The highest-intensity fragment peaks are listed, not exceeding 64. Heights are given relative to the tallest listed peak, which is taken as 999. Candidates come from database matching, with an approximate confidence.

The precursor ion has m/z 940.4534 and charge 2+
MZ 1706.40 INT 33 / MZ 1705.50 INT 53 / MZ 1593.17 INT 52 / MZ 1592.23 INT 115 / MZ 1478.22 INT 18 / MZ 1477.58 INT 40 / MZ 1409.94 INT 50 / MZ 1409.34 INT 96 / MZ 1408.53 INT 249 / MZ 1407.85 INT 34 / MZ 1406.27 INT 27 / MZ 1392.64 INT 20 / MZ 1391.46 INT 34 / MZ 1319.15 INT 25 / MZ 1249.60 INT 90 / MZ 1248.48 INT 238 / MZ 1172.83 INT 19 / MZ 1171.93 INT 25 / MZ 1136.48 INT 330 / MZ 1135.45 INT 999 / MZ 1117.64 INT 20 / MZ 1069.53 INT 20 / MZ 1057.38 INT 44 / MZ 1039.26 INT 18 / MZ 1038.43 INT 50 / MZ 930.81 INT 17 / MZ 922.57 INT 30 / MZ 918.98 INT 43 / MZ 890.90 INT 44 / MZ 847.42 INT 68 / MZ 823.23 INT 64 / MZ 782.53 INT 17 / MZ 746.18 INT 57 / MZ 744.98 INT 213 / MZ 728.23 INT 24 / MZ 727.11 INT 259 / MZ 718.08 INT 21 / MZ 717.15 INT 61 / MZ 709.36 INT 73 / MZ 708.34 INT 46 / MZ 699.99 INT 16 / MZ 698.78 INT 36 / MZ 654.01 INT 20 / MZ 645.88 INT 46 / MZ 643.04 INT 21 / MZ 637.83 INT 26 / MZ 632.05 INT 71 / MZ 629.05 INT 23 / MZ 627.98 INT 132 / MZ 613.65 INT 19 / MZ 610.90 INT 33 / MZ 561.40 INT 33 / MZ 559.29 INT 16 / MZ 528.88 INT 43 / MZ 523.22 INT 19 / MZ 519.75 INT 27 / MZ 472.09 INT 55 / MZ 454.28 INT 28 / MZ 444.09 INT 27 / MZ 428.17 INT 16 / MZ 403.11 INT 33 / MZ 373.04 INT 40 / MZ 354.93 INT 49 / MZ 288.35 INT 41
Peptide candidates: {"VSEGVC(+57.02)LPSQDFSADIR": "99%"}
Formula: C79H126N22O29S
Calculated monoisotopic mass: 1878.8782 Da
Precursor error: +7.5 ppm
Explained intensity: 79%
Bond coverage: 13 of 16
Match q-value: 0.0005
From protein: Transcription-repair-coupling factor (mfd, A0A2T5IPB0)
Location: 333-349
Order taken from the database: E3-G4, S9-Q10, S13-A14
Annotated peaks: 403.11 = y3+ +DIR; 561.40 = y5+ +SA; 708.34 = y6+ +F; 823.23 = y7+ +D; 1038.43 = y9+ +SQ; 519.75 = y9++; 1135.45 = y10+ +P; 1248.48 = y11+ +L; 1408.53 = y12+ +C(+57.02); 847.42 = y15++ +EGV; 890.90 = y16++ +S; 373.04 = b4+; 472.09 = b5+ +V; 632.05 = b6+ +C(+57.02); 744.98 = b7+ +L; 1057.38 = b10+ +PSQ; 1477.58 = b14+; 1592.23 = b15+ +D; 1705.50 = b16+ +I; 1391.46 = y12-NH3+; 354.93 = b4-H2O+; 454.28 = b5-H2O+; 727.11 = b7-H2O+; 444.09 = a5+; 717.15 = a7+; 728.23 = b7-H2O+ isotope; 746.18 = b7+ isotope; 1136.48 = y10+ isotope; 1249.60 = y11+ isotope; 1392.64 = y12-NH3+ isotope; 1409.34 = y12+ isotope; 1593.17 = b15+ isotope; 1706.40 = b16+ isotope

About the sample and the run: Sample from Trichococcus patagoniensis. The study examines cold adaptation in the psychrotolerant bacterium Trichococcus patagoniensis, which grows best at 30 °C but can grow below 0 °C and produces exopolysaccharide in the cold. Proteomes of cells grown at 0 °C and 30 °C were compared in quadruplicate cultures. Each sample was split into 4 gel slices, and the exopolysaccharide was characterised. Conditions of this sample: strain: DSM 18806T; material: cells; treatment: growth at 30 °C; extract: French press lysate, in-gel tryptic digest; fraction: gel slice d. Cleaved with trypsin. Spectra were acquired by CID fragmentation; the instrument was LTQ Orbitrap. Low-resolution MS/MS; allow 0.5 m/z on fragment masses.